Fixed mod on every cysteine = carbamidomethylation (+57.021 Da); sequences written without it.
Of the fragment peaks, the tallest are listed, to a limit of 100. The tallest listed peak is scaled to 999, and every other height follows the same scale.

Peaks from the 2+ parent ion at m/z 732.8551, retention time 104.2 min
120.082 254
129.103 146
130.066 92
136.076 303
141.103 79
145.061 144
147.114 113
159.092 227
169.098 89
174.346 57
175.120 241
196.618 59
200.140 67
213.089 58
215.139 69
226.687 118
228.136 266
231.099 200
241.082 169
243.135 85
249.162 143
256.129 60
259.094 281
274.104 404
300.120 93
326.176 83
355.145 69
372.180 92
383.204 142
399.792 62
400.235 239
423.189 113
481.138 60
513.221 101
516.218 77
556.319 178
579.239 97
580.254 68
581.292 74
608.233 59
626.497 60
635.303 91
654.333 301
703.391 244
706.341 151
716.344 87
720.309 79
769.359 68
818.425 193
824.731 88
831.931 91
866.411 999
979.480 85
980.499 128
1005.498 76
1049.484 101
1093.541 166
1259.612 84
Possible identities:
* EELNLPDSCFLK | high
Formula: C64H101N15O22S; Theoretical neutral mass: 1463.6966 Da; Intensity explained: 37%; Protein's organism: Homo sapiens; Specificity: one end was not made by the enzyme
What each peak is: y7 at 866.41, y5 at 654.33, b2 at 259.09, Imm-F at 120.08, a2 at 231.10, b2-18 at 241.08, y9 at 1093.54, y1-18 at 129.10, y1 at 147.11, internal PDS at 300.12, b3 at 372.18, internal LPD at 326.18, internal PDSCFL at 720.31, b5-18 at 581.29, y6 at 769.36

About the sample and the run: This one is from Homo sapiens. Proteins were proteolysed with trypsin. Fragmentation was carried out by HCD, with Orbitrap Exploris 480 as the instrument.